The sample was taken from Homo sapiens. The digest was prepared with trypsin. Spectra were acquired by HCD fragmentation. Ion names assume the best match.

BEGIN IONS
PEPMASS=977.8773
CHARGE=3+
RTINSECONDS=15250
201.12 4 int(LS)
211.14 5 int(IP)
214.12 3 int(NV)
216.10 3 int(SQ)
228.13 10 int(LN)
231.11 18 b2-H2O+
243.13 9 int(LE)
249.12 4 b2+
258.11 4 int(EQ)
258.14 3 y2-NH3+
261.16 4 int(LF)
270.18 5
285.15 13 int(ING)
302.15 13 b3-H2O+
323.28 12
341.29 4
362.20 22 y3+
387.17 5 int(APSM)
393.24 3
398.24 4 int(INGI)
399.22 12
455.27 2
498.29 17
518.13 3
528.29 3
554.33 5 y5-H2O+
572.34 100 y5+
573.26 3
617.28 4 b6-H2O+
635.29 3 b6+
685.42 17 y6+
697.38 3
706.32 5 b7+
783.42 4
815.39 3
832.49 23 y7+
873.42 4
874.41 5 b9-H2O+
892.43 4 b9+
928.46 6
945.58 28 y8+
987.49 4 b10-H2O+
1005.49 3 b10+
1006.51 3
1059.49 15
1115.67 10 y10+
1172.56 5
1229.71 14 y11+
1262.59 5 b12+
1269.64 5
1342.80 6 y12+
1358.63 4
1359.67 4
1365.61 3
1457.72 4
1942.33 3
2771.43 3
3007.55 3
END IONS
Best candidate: FTAPSMASVLEQLNVINGILFIPLSQK as its M+1 isotope [good]
Theoretical neutral mass: 2929.5987 Da
Intensity explained: 72%
Protein match: Clustered mitochondria protein homolog (CLUH, O75153)
Organism: Homo sapiens
Neutral mass: 2930.610 Da (M+1 peak)
Order not fixed by the main ion series: F1-T2, A3-M6, S8-V9, E11-Q12, L13-V15, G18-I19, P23-L24, S25-K27